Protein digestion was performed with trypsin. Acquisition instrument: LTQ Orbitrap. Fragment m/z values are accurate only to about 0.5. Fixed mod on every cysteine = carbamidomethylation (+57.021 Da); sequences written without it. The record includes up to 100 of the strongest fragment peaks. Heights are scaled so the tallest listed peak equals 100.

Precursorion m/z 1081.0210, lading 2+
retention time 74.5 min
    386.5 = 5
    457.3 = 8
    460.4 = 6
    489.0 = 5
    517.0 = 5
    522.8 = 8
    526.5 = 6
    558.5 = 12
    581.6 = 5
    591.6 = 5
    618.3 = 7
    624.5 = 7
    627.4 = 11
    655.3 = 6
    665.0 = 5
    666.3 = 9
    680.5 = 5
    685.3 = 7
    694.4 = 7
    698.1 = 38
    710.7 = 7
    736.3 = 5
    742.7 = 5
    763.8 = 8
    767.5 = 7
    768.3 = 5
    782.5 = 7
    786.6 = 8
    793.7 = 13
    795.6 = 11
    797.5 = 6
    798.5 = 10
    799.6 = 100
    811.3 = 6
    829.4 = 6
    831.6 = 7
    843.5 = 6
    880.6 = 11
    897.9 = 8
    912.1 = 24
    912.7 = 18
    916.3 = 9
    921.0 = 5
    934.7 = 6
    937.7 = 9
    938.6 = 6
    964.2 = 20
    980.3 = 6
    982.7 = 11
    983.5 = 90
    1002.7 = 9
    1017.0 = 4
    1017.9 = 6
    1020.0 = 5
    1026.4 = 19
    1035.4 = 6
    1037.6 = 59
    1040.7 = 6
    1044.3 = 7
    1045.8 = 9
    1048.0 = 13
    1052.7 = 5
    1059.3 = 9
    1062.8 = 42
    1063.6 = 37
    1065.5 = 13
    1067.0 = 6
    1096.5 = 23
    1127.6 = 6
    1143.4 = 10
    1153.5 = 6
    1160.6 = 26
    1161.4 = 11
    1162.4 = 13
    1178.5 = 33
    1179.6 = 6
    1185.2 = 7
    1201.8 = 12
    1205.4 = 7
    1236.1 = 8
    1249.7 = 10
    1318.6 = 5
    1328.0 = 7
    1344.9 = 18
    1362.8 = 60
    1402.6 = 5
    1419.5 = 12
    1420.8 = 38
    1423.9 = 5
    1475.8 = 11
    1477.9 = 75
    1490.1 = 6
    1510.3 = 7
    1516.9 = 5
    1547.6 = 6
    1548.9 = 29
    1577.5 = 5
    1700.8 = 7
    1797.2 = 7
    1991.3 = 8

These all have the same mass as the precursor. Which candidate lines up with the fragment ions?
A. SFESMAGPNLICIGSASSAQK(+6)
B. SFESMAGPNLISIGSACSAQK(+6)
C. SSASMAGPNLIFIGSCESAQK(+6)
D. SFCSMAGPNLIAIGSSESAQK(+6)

Select D (SFCSMAGPNLIAIGSSESAQK(+6)). Matched b and y ions: 8 for A, 5 for B, 2 for C and 17 for D.

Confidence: secure
Labelled peaks: 655.3 (y6), 666.3 (b6-H2O), 782.5 (y8-NH3), 799.6 (y8), 912.7 (y9), 964.2 (y19(2+)), 983.5 (y10), 1037.6 (y20(2+)), 1065.5 (b10), 1096.5 (y11), 1160.6 (b11-H2O), 1161.4 (b11-H2O+i), 1178.5 (b11), 1179.6 (b11+i), 1249.7 (b12), 1362.8 (b13), 1419.5 (b14), 1420.8 (y14), 1477.9 (y15), 1548.9 (y16)